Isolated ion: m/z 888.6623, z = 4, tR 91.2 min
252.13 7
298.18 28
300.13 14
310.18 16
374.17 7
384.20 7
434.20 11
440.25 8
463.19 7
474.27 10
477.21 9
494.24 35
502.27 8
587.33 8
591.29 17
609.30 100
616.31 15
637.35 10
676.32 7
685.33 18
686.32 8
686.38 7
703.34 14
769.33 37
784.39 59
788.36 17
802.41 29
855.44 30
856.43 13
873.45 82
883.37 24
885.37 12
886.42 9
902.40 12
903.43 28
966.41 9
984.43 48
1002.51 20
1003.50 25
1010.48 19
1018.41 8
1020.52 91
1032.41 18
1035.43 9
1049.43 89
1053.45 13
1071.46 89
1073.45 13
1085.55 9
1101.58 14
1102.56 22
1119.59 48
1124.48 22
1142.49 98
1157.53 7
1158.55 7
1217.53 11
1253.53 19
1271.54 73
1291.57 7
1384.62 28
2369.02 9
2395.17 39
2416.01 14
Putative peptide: VGYNPATVAFVPISGFNGDNM[Oxidation]LEASTNC[Carbamidomethyl]PW[Oxidation]YK
Match confidence: 70%
Alternative assignments: another sequence or form [30%]
Measured neutral mass: 3550.620 Da
Identified fragments:
298.18 → int(PIS)
300.13 → int(PW[Oxidation])
310.18 → y2
374.17 → int(ASTN)
434.20 → b4
440.25 → int(PATVA)
463.19 → int(PW[Oxidation]Y)
494.24 → y3-H2O
502.27 → int(PISGF)
591.29 → y4-H2O
609.30 → y4
616.31 → int(PISGFN)
685.33 → b7-H2O
686.32 → b7-NH3
703.34 → b7
769.33 → y5
784.39 → b8-H2O
802.41 → b8
855.44 → b9-H2O
873.45 → b9
883.37 → y6
966.41 → y16++
984.43 → y7
1002.51 → b10-H2O
1003.50 → b10-NH3
1020.52 → b10
1053.45 → y8-H2O
1071.46 → y8
1101.58 → b11-H2O
1102.56 → b11-NH3
1119.59 → b11
1124.48 → y9-H2O
1142.49 → y9
1253.53 → y10-H2O
1271.54 → y10
1384.62 → y11
2416.01 → y21-NH3

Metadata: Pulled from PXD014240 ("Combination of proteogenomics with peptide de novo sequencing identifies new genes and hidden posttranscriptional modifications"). Biological source: Sordaria macrospora. Recorded for this sample: strain: R19027 (wild type); genotype: wild type; genome: PRJNA391581; material: mycelium; time: 7 days; medium: BMM liquid medium; method: trypsin digestion, pH 8. The proteins had been digested by trypsin.